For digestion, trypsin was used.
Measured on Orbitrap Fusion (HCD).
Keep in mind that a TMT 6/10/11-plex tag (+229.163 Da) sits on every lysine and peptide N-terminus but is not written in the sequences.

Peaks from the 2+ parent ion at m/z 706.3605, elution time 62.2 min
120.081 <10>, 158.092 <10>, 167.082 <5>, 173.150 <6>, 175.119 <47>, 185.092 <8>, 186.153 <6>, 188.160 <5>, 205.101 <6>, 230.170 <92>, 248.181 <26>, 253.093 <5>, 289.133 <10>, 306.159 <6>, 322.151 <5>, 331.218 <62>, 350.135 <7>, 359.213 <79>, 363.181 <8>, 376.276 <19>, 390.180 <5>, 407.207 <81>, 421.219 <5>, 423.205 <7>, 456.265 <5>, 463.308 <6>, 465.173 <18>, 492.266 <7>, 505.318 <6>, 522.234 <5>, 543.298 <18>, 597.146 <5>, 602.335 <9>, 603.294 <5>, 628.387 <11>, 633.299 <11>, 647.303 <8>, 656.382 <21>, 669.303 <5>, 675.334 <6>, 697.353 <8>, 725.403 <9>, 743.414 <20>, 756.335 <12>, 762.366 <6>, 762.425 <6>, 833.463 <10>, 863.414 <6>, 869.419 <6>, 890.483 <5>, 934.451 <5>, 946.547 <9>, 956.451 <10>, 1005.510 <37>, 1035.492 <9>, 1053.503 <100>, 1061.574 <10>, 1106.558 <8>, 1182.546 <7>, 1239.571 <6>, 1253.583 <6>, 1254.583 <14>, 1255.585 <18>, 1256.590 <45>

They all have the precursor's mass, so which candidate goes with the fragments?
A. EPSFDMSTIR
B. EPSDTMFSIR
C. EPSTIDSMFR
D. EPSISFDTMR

D
Matched ions (b and y): 7 for A, 7 for B, 7 for C and 17 for D.

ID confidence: 0.99
Assignments: 175.12: y(1) +R; 306.16: y(2) +M; 407.21: y(3) +T; 522.23: y(4) +D; 669.30: y(5) +F; 756.34: y(6) +S; 869.42: y(7) +I; 956.45: y(8) +S; 1053.50: y(9) +P; 359.21: b(1) +E; 456.27: b(2) +P; 543.30: b(3) +S; 656.38: b(4) +I; 743.41: b(5) +S; 890.48: b(6) +F; 1005.51: b(7) +D; 1106.56: b(8) +T; 158.09: y(1)-NH3; 289.13: y(2)-NH3; 390.18: y(3)-NH3; 1035.49: y(9)-H2O; 725.40: b(5)-H2O; 331.22: a(1); 628.39: a(4); 697.35: parent-H2O(2+); 167.08: internal PS-H2O; 185.09: internal PS; 350.14: internal SFD; 647.30: internal PSISFD; 120.08: immonium F; 230.17: cleaved tag